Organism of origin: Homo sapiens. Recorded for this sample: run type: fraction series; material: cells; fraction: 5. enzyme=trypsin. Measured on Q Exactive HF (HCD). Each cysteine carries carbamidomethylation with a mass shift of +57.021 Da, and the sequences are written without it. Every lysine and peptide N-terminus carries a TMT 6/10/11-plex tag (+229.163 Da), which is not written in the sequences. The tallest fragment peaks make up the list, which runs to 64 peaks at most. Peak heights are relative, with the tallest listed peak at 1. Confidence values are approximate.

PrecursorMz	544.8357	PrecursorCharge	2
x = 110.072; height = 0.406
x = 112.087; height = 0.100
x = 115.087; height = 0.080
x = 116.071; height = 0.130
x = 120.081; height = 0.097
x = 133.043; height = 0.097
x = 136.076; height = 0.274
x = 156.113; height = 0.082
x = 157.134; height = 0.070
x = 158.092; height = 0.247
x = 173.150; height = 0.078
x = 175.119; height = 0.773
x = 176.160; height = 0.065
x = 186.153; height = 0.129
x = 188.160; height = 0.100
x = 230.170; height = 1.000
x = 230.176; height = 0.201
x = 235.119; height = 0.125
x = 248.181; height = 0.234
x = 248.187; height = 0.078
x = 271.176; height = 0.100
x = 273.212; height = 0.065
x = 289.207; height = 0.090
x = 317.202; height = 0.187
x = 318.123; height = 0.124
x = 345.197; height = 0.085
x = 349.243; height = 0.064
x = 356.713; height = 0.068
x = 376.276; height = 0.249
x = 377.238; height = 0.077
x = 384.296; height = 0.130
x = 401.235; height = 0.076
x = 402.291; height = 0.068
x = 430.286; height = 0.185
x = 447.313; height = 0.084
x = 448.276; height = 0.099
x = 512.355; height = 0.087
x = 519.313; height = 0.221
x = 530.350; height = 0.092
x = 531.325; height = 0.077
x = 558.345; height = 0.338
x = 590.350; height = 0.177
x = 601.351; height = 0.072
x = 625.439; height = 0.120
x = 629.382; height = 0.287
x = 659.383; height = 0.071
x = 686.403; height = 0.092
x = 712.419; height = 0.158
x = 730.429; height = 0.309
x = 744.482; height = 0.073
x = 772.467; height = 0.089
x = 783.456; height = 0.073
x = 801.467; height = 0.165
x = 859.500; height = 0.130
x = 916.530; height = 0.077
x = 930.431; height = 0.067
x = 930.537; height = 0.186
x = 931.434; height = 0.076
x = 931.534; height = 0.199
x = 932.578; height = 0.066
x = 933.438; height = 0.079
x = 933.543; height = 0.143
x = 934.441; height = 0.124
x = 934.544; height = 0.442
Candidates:
1. SLQATALR: 99%
PTMs: only the fixed ones
Formula: C44[13C]4H86N13[15N]O14
Calculated mass: 1087.6552 Da
Source protein: Testis-expressed protein 10 (TEX10, Q9NXF1)
Location: 591-598
Neutral mass: 1087.657 Da
Stretches of unproven order: none
Ions assigned:
112.087: imm(R-NH3)
158.092: y_1-NH3
175.119: y_1
230.170: intact tag
271.176: y_2-NH3
289.207: a_1
317.202: b_1
402.291: a_2
430.286: b_2
530.350: a_3
531.325: y_5
558.345: b_3
629.382: b_4
659.383: y_6
712.419: b_5-H2O
730.429: b_5
772.467: y_7
783.456: b_6-H2O
801.467: b_6